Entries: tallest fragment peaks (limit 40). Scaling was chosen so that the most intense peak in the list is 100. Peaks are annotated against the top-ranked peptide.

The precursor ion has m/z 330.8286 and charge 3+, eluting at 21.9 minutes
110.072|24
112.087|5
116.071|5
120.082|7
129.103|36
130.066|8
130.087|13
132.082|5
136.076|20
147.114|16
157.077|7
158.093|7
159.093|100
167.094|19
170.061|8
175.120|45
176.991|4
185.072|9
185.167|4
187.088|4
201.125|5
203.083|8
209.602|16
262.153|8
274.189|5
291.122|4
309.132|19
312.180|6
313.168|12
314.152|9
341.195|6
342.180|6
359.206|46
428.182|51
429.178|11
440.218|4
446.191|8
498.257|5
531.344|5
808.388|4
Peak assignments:
| m/z | ion |
|---|---|
| 175.120 | y1 +R |
| 262.153 | y2 +S |
| 359.206 | y3 +P |
| 309.132 | b2 +H[Carbamidomethyl]N |
| 446.191 | b3 +H |
| 158.093 | y1-NH3 |
| 341.195 | y3-H2O |
| 342.180 | y3-NH3 |
| 291.122 | b2-H2O |
| 428.182 | b3-H2O |
| 167.094 | a1 |
| 110.072 | imm H |
| 112.087 | imm R-NH3 |
| 159.093 | imm W |
Putative IDs:
1) H[Carbamidomethyl]NHWPSR, 0.45
2) [Carbamidomethyl]-HNHWPSR, 0.25
The doubt is over which residue is modified.
Measured neutral mass: 989.464 Da

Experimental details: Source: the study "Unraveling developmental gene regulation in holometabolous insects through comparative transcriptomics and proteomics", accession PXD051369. Source species: Bombyx mori. The sample: material: whole animal; time: egg, freshly laid (white); stage: egg. Protease: trypsin. Spectra were acquired by HCD fragmentation; the instrument was Orbitrap Exploris 480.